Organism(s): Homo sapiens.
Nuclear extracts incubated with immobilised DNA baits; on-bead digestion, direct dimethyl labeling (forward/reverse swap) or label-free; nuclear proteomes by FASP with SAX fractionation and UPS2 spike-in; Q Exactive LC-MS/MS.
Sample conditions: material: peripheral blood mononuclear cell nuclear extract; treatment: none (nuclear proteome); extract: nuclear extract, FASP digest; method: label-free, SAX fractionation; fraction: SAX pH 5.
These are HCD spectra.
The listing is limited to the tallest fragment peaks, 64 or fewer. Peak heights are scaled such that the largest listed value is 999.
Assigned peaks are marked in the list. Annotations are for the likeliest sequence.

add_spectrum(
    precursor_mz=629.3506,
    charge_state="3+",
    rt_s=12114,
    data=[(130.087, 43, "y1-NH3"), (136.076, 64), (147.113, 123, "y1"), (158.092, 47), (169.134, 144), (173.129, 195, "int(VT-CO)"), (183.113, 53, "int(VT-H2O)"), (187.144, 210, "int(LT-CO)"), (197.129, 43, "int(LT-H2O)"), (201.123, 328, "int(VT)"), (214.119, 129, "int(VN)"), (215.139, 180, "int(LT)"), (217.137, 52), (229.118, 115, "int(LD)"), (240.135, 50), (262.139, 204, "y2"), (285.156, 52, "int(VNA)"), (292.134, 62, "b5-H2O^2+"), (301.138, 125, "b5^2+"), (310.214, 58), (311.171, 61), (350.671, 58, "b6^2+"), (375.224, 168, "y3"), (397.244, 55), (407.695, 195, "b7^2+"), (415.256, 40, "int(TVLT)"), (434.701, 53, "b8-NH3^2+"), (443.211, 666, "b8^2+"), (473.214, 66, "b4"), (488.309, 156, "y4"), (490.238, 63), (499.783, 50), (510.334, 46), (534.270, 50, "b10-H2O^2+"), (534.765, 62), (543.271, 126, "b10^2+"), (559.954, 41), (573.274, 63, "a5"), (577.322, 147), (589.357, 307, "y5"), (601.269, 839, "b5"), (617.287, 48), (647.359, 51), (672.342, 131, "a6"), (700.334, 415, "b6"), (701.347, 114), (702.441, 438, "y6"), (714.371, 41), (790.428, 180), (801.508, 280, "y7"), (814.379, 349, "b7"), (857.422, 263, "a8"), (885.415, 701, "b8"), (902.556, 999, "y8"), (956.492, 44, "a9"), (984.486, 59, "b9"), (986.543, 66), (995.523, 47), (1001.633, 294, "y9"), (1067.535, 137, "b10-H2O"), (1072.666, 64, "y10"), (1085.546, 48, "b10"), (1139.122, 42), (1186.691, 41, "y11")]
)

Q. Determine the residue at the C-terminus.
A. Lysine, symbol K.

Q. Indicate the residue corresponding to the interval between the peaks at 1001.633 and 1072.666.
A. The observed gap, 71.033, agrees with the residue mass of alanine (A), 71.037.

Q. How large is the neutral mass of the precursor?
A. First m/z − 1.00728, then × 3: 1885.030 Da.

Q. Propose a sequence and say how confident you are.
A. RDNSQVNAVTVLTLLDK [0.99]

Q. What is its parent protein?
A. Caveolae-associated protein 2 (CAVIN2, O95810), residues 48 to 64.

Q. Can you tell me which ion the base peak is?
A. The peak at m/z 902.556 is the ion y8, which here means the last 8 residues (TVLTLLDK), charge 1+.

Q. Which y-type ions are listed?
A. y1, y2, y3, y4, y5, y6, y7, y8, y9, y10 and y11.

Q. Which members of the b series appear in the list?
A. b4, b5, b6, b7, b8, b9 and b10.